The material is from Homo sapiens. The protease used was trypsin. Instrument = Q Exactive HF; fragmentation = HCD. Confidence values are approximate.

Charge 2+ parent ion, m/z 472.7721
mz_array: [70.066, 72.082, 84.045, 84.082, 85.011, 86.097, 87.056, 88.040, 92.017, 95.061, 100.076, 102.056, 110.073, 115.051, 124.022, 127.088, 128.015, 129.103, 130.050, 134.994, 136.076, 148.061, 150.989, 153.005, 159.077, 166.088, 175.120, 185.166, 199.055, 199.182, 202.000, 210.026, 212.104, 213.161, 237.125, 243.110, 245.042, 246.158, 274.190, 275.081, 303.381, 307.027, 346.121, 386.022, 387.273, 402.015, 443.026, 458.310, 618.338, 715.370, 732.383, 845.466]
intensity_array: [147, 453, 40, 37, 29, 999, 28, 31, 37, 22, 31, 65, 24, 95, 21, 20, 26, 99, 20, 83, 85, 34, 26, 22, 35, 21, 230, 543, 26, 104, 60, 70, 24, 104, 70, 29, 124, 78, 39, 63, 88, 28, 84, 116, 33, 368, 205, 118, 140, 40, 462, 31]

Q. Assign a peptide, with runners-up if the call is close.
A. VINC[Carbamidomethyl]AIVR 0.99

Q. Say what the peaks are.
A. 72.082 [immonium V]; 86.097 [immonium L/I]; 87.056 [immonium N]; 175.120 [y1]; 185.166 [a2]; 213.161 [b2]; 274.190 [y2]; 275.081 [int. NC[Carbamidomethyl]]; 346.121 [int. NC[Carbamidomethyl]A]; 387.273 [y3]; 458.310 [y4]; 618.338 [y5]; 732.383 [y6]; 845.466 [y7]

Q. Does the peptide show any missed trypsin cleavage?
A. No site was missed.